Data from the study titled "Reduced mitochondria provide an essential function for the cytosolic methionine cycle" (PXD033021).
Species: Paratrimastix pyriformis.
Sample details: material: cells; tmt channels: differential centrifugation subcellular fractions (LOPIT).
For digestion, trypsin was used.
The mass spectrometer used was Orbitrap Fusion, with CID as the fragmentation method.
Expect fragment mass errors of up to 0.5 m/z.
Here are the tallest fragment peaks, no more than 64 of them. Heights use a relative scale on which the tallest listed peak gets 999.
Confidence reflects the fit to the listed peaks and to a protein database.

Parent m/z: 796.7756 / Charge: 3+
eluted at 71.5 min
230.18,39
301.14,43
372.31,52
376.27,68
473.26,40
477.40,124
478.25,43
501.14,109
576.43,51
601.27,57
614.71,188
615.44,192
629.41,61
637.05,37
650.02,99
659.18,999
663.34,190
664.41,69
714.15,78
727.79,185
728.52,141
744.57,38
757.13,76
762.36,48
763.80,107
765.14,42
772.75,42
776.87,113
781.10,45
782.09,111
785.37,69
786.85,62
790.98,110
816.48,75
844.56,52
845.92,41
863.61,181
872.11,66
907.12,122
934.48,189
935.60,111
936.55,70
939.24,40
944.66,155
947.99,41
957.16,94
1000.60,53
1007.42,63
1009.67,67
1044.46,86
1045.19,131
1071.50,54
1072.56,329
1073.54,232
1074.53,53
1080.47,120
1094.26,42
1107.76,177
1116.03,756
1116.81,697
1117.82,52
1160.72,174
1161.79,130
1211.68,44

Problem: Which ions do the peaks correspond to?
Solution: 301.14 b1, 372.31 b2, 376.27 y1, 473.26 a3, 477.40 y2, 478.25 y2+i, 501.14 b3, 576.43 y3, 614.71 b9^2, 629.41 b4, 650.02 y10-18^2, 659.18 y10^2, 663.34 y4 or b10^2, 727.79 b11^2, 744.57 y5-18, 762.36 y5, 790.98 precursor-18^3, 844.56 b6, 863.61 y6 or b14^2, 907.12 b15^2, 934.48 y7, 935.60 y7+i, 944.66 y15^2, 1044.46 y17^2 or a8, 1072.56 b8, 1073.54 b8+i, 1160.72 y9, 1161.79 y9+i, 1211.68 b9-17

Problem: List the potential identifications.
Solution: [+229.1629]-AAEQQSIDRPEATVSVTK[+229.1629] (confidence 0.99)

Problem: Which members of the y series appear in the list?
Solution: y1, y2, y3, y5, y7, y9, y10 and y15.

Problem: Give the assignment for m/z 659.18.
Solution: m/z 659.18 is assigned as y10^2, that is, the last 10 residues (RPEATVSVTK), charge 2+.